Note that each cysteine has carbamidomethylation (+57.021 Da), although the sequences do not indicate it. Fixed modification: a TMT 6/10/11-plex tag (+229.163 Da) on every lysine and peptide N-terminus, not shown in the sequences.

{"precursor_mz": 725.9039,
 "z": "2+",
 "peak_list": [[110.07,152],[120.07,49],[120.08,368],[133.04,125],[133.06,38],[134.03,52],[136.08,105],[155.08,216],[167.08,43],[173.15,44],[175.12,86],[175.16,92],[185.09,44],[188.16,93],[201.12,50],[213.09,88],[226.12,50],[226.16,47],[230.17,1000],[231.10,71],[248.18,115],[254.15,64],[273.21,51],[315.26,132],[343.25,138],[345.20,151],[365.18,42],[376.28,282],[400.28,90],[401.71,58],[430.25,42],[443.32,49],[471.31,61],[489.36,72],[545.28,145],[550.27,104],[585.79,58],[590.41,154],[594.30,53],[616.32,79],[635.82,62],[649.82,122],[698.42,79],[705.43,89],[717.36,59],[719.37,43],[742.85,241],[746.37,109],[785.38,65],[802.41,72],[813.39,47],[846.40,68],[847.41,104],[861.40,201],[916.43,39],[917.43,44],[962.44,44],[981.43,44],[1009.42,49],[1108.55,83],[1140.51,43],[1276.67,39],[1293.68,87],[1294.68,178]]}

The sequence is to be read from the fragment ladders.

The precursor sits at m/z 725.9039 with charge 2+, so the neutral mass is 1449.793 Da.

The y ions, taken from the C-terminus, build up from water plus a proton (19.018):
y1 376.28: +357.26 = K(+229.16)
y2 489.36: +113.08 = L/I
y3 590.41: +101.05 = T
y4 705.43: +115.02 = D
y(n) 1108.55: +403.12 = a gap, not read here
Difference between MH+ and the last y ion: 342.25 = L/I with the terminal +229.16

b ladder (N-terminus first), start = proton (1.007):
b1 343.25: +342.24 = L/I with the terminal +229.16
b2 400.28: +57.03 = G
b3 471.31: +71.03 = A
b5 746.37: +275.06 = a gap that may be C(+57.02) + D (this step gives no order)
b6 861.40: +115.03 = D
b7 962.44: +101.04 = T
(MH+ - H2O) less the final b ion: 470.35 = a gap that may be K(+229.16) + L/I (this step gives no order)

Reading, N- to C-terminus: LGA<275.06>DTLK (unresolved stretches are given as masses). Each L may be isoleucine.

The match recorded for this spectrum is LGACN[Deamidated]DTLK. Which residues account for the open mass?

C[Carbamidomethyl]N[Deamidated] accounts for the 275.06 gap (calc. 275.058).
The peptide's calculated mass is 1449.790 Da.

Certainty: 99%
Peaks accounted for: imm(C(cam)) = 133.04 | intact tag = 230.17 | a1 = 315.26 | b1 = 343.25 | y1 = 376.28 | b2 = 400.28 | a3 = 443.32 | b3 = 471.31 | y2 = 489.36 | y3 = 590.41 | y4 = 705.43 | b5 = 746.37 | b6 = 861.40 | b7 = 962.44 | y8 = 1108.55